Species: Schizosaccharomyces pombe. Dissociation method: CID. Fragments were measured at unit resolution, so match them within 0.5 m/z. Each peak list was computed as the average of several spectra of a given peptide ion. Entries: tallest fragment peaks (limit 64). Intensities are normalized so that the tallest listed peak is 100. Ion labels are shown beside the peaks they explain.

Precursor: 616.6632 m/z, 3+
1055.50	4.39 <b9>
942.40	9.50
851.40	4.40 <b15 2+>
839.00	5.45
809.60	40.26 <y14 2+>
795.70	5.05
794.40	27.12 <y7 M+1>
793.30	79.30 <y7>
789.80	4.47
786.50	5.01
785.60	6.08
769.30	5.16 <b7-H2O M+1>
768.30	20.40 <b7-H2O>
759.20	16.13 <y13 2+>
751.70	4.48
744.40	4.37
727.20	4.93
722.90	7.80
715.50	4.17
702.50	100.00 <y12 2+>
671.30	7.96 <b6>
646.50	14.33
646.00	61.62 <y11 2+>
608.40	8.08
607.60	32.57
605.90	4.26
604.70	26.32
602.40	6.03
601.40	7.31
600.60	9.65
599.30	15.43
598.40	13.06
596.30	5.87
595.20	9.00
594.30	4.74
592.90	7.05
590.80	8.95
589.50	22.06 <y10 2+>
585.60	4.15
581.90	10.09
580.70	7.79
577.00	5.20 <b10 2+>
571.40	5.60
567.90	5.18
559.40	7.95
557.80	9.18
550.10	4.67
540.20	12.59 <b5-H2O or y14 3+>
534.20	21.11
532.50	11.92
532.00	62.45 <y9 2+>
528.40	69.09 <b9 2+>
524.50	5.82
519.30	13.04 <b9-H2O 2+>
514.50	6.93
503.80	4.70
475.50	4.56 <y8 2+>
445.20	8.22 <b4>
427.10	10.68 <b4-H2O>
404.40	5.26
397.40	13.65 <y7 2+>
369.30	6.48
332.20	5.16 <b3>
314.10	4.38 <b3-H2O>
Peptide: DDTLIIDLRPVSEFSK
Probability correct: 0.99
Alternatives: none
Intensity explained: 63%
Species: Schizosaccharomyces pombe
Order not fixed by the main ion series: V11-S15